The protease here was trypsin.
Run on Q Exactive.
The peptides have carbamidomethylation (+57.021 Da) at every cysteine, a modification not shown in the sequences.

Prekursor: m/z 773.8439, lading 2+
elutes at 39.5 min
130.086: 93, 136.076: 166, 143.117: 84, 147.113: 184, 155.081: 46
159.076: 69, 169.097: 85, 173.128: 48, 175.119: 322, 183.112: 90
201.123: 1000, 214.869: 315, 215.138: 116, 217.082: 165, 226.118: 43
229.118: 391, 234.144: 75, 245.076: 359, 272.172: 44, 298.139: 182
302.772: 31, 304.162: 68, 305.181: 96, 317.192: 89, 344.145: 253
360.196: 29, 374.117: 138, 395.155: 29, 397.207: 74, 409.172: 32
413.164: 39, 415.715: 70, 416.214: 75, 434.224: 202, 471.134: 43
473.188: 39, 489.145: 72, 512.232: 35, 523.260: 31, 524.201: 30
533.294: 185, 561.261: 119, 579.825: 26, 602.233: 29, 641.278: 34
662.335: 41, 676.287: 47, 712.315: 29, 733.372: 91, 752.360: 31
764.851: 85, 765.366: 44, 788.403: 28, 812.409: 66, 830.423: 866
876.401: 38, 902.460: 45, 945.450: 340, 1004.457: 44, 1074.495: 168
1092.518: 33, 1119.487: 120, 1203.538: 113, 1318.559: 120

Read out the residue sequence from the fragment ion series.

For precursor m/z 773.8439 and charge 2+: neutral mass 1545.673 Da.

y series, read from the C-terminus, starting from water plus a proton (19.018):
y1 147.113: +128.095 = K
y2 234.144: +87.031 = S
y3 305.181: +71.037 = A
y4 434.224: +129.043 = E
y5 533.294: +99.070 = V
y6 662.335: +129.041 = E
y7 733.372: +71.037 = A
y8 830.423: +97.051 = P
y9 945.450: +115.027 = D
y10 1074.495: +129.045 = E
y11 1203.538: +129.043 = E
y12 1318.559: +115.021 = D
From the last y ion to the whole peptide (MH+): 228.12 = tentatively D + L/I, or E + V, order unknown

b series, reading in from the N-terminus, initial value a proton (1.007):
b2 229.118: +228.111 = tentatively D + L/I, or E + V, or M + P, order unknown
b3 344.145: +115.027 = D
b4 473.188: +129.043 = E
b5 602.233: +129.045 = E

These steps get as far as (228.111 Da)DEEDPAEVEASK, leaving the gaps open.

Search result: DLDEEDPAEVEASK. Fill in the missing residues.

228.111 Da is DL, whose residues add up to 228.111.
Total: 1545.668 Da calculated, 1545.673 Da from the precursor.

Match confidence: 0.99
Identified fragments: y1-17 at 130.086 | y1 at 147.113 | AS internal at 159.076 | PA internal at 169.097 | a2 at 201.123 | DE-28 internal at 217.082 | b2 at 229.118 | y2 at 234.144 | DE internal at 245.076 | PAE internal at 298.139 | y3 at 305.181 | b3 at 344.145 | DEE internal at 374.117 | PAEV internal at 397.207 | EDPA internal at 413.164 | y8^2 at 415.715 | y4-18 at 416.214 | y4 at 434.224 | b4 at 473.188 | DEED internal at 489.145 | y5 at 533.294 | b5 at 602.233 | y6 at 662.335 | y7 at 733.372 | y8-18 at 812.409 | y8 at 830.423 | y9 at 945.450 | y10 at 1074.495 | y11 at 1203.538 | y12 at 1318.559